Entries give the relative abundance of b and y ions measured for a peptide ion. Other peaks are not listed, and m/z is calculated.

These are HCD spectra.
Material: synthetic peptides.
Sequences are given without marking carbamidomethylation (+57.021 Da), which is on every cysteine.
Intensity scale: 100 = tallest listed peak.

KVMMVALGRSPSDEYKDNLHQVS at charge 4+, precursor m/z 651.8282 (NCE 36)
106.050 / 72 "y1"; 205.118 / 57 "y2"; 228.171 / 73 "b2"; 292.164 / 31 "y5++"; 333.177 / 41 "y3"; 359.211 / 45 "b3";
470.236 / 69 "y4"; 470.746 / 17 "y8++"; 490.252 / 35 "b4"; 493.786 / 9 "b9++"; 537.302 / 8 "b10++"; 552.278 / 19 "y9++";
583.320 / 14 "y5"; 589.320 / 40 "b5"; 629.344 / 12 "b12++"; 660.357 / 31 "b6"; 674.664 / 11 "b18+++"; 686.857 / 48 "b13++";
697.363 / 32 "y6"; 705.687 / 14 "y19+++"; 749.367 / 62 "y20+++"; 751.379 / 78 "b14++"; 758.045 / 100 "b20+++"; 793.047 / 14 "y21+++";
800.731 / 13 "b21+++"; 812.390 / 47 "y7"; 832.910 / 34 "b15++"; 916.432 / 28 "y16++"; 940.485 / 41 "y8"; 972.974 / 18 "y17++";
1008.493 / 42 "y18++"; 1058.027 / 37 "y19++"; 1123.547 / 21 "y20++"

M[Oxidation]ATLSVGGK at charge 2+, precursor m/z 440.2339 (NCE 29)
147.113 / 14 "y1"; 204.134 / 18 "y2"; 219.080 / 90 "b2"; 224.132 / 1 "y5++"; 261.156 / 81 "y3"; 280.674 / 1 "y6++";
320.127 / 15 "b3"; 331.198 / 3 "y7++"; 360.224 / 34 "y4"; 433.212 / 1 "b4"; 447.256 / 87 "y5"; 520.244 / 1 "b5";
560.340 / 61 "y6"; 661.388 / 100 "y7"; 732.425 / 31 "y8"

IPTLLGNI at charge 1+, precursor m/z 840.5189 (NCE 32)
132.102 / 1 "y1"; 211.144 / 14 "b2"; 246.145 / 5 "y2"; 303.166 / 6 "y3"; 312.192 / 100 "b3"; 416.250 / 6 "y4";
425.276 / 85 "b4"; 529.334 / 4 "y5"; 538.360 / 17 "b5"; 595.381 / 7 "b6"; 630.382 / 1 "y6"; 709.424 / 10 "b7";
727.435 / 17 "y7"

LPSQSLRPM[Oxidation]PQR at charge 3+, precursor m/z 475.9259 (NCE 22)
175.119 / 1 "y1"; 211.144 / 13 "b2"; 298.176 / 2 "b3"; 322.663 / 1 "y5++"; 391.730 / 2 "b7++"; 400.713 / 2 "y6++";
426.235 / 2 "b4"; 457.255 / 5 "y7++"; 500.771 / 20 "y8++"; 513.267 / 1 "b5"; 564.801 / 15 "y9++"; 608.317 / 100 "y10++";
626.329 / 1 "b11++"; 644.318 / 2 "y5"; 656.843 / 81 "y11++"

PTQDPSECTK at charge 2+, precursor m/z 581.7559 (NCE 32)
147.113 / 8 "y1"; 199.108 / 22 "b2"; 327.166 / 7 "b3"; 361.163 / 8 "y6++"; 408.191 / 8 "y3"; 442.193 / 27 "b4";
721.319 / 100 "y6"; 836.345 / 33 "y7"; 964.404 / 26 "y8"; 1065.452 / 23 "y9"

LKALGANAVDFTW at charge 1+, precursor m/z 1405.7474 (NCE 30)
242.186 / 13 "b2"; 306.145 / 16 "y2"; 313.223 / 27 "b3"; 426.307 / 11 "b4"; 483.329 / 16 "b5"; 554.366 / 45 "b6";
668.409 / 55 "b7"; 739.446 / 70 "b8"; 838.515 / 90 "b9"; 852.389 / 8 "y7"; 953.541 / 100 "b10"; 1100.610 / 44 "b11";
1164.568 / 6 "y11"; 1201.658 / 45 "b12"

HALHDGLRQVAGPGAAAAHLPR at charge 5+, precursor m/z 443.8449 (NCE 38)
175.119 / 49 "y1"; 209.103 / 100 "b2"; 211.103 / 3 "b6+++"; 230.127 / 21 "b4++"; 261.661 / 46 "y4++"; 272.172 / 82 "y2";
287.640 / 14 "b5++"; 297.180 / 10 "y5++"; 300.831 / 4 "b8+++"; 316.151 / 6 "b6++"; 320.851 / 9 "y10+++"; 322.187 / 46 "b3";
332.698 / 13 "y6++"; 343.518 / 28 "b9+++"; 368.217 / 17 "y7++"; 376.540 / 6 "b10+++"; 385.256 / 64 "y3"; 400.220 / 8 "b11+++";
403.735 / 6 "y8++"; 419.227 / 11 "b12+++"; 432.246 / 25 "y9++"; 450.744 / 29 "b8++"; 459.246 / 12 "b4"; 470.585 / 4 "b14+++";
480.772 / 7 "y10++"; 509.283 / 4 "y11++"; 514.773 / 44 "b9++"; 522.315 / 65 "y4"; 564.307 / 20 "b10++"; 574.273 / 8 "b5";
593.352 / 50 "y5"; 599.826 / 12 "b11++"; 628.336 / 56 "b12++"; 664.389 / 43 "y6"; 705.373 / 29 "b14++"; 735.426 / 28 "y7";
736.416 / 9 "y15++"; 740.892 / 9 "b15++"; 776.411 / 4 "b16++"; 806.463 / 8 "y8"; 863.485 / 24 "y9"